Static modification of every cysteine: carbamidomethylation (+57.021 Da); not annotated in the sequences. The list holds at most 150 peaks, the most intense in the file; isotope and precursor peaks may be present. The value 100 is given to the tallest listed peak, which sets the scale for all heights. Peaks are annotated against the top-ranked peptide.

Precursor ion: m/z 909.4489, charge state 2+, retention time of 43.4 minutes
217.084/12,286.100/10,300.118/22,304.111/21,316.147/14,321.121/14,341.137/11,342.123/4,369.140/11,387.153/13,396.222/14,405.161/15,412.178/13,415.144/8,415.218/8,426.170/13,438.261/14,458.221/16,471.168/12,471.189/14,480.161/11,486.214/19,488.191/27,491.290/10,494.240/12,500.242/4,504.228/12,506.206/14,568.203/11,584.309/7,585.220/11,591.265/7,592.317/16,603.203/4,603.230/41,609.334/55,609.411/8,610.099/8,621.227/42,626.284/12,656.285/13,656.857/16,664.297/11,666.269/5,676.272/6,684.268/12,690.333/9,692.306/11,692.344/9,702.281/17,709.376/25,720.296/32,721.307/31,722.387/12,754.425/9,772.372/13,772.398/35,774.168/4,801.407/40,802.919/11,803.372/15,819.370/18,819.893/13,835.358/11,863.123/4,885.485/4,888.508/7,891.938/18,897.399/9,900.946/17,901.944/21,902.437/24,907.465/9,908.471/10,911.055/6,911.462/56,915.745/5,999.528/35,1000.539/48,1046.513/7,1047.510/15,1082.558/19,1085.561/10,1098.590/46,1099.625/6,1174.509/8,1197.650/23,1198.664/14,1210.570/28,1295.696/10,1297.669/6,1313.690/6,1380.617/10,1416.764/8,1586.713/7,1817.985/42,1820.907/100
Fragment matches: 217.084 b2, 286.100 b3-H2O, 304.111 b3, 316.147 TN[Deamidated]V internal, 387.153 b4-H2O, 405.161 b4, 415.218 TN[Deamidated]VV internal, 438.261 y3, 488.191 b5-H2O, 506.206 b5, 592.317 y5-NH3, 603.230 b6-H2O, 609.334 y5, 621.227 b6, 656.857 y11^2, 692.306 a7, 702.281 b7-H2O, 720.296 b7, 772.398 y6, 801.407 y14^2, 819.370 b8, 885.485 y7, 900.946 prec-NH3^2, 999.528 y8, 1046.513 b10, 1098.590 y9, 1197.650 y10, 1380.617 b13
Assignment: SESTTN[Deamidated]VVNIYGNYKK 0.99
Modified residues: deamidation on N6
Molecular formula: C79H124N20O29
Calculated mass: 1816.8843 Da
Mass error: -0.6 ppm
Observed mass: 1816.883 Da

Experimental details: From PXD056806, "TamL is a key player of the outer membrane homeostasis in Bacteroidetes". The specimen is from Flavobacterium johnsoniae. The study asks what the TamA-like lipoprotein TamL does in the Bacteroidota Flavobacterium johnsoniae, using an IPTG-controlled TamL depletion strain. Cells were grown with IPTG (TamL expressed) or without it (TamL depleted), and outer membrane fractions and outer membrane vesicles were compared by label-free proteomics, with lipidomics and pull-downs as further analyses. Enzyme used for proteolysis: trypsin. Source instrument: timsTOF Pro.